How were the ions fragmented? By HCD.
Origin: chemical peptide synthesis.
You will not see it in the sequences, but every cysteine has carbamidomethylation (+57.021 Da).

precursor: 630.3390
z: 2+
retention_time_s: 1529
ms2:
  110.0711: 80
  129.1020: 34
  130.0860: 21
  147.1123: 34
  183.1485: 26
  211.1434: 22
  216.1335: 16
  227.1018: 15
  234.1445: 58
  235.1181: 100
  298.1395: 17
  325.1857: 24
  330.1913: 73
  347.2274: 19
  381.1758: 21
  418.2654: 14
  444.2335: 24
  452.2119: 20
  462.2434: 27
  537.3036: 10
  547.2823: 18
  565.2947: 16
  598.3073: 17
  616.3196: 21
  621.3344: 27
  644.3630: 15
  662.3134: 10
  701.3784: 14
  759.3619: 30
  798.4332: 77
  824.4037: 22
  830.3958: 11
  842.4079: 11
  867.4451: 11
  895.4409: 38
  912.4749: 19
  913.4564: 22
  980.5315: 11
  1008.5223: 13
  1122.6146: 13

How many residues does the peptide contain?
Its length is 12 residues.

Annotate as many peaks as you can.
y1 +K 147.1123 | y2 +S 234.1445 | y3 +L 347.2274 | y4 +A 418.2654 | y6 +PE 644.3630 | y7 +G 701.3784 | y8 +P 798.4332 | y9 +N 912.4749 | y11 +PL 1122.6146 | b2 +HP 235.1181 | b4 +LN 462.2434 | b6 +PG 616.3196 | b8 +PE 842.4079 | b9 +A 913.4564 | y1-H2O 129.1020 | y1-NH3 130.0860 | y2-H2O 216.1335 | b3-H2O 330.1913 | b4-H2O 444.2335 | b6-H2O 598.3073 | b8-H2O 824.4037 | b9-H2O 895.4409 | b10-H2O 1008.5223 | parent-H2O++ 621.3344 | int. PL-CO 183.1485 | int. PL 211.1434 | int. PE 227.1018 | int. PEA 298.1395 | int. PLN 325.1857 | int. PGPE 381.1758 | int. PGPEA 452.2119 | int. PGPEAL 565.2947 | immonium H 110.0711

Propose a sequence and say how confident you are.
- HPLNPGPEALSK (99%)

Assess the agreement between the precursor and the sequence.
The error is -2.8 ppm relative to the theoretical m/z of 630.3408.

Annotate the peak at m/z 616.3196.
m/z 616.3196 corresponds to b6, i.e. the first 6 residues (HPLNPG), charge 1+.

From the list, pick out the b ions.
b2, b4, b6, b8 and b9.

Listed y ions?
y1, y2, y3, y4, y6, y7, y8, y9 and y11.